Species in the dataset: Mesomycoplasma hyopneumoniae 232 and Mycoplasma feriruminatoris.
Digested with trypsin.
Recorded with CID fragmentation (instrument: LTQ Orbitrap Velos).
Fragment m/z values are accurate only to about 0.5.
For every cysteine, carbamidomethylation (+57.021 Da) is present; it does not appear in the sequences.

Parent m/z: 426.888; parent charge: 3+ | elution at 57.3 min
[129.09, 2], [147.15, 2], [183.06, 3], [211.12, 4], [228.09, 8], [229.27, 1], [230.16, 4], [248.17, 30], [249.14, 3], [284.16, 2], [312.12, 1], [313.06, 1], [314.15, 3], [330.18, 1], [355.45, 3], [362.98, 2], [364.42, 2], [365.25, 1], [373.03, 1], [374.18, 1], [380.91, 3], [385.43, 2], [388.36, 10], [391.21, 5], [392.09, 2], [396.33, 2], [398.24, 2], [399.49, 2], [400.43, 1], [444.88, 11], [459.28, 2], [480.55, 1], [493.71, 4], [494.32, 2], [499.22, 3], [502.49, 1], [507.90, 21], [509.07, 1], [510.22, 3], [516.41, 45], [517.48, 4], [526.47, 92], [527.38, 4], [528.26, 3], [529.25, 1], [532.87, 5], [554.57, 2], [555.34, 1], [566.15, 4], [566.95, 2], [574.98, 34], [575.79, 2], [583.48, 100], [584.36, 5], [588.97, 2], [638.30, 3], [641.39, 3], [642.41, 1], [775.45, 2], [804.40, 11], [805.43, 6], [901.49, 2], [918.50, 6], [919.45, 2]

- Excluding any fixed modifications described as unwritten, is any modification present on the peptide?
  None to report.

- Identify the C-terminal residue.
  Residue: lysine (K).

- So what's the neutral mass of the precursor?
  M = (m/z − 1.00728) × 3 = 1277.642 Da.

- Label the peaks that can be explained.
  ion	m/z
y1-H2O	129.09
b2-NH3	211.12
b2	228.09
y2-H2O	230.16
y2	248.17
y6 2+	388.36
b3	391.21
y7 2+	444.88
y4	510.22
b8 2+	516.41
y8 2+	526.47
y9 2+	583.48
y5	638.30
b5	641.39
b5 isotope	642.41
y6	775.45

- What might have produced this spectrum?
  * INYLHQFDTK (99%)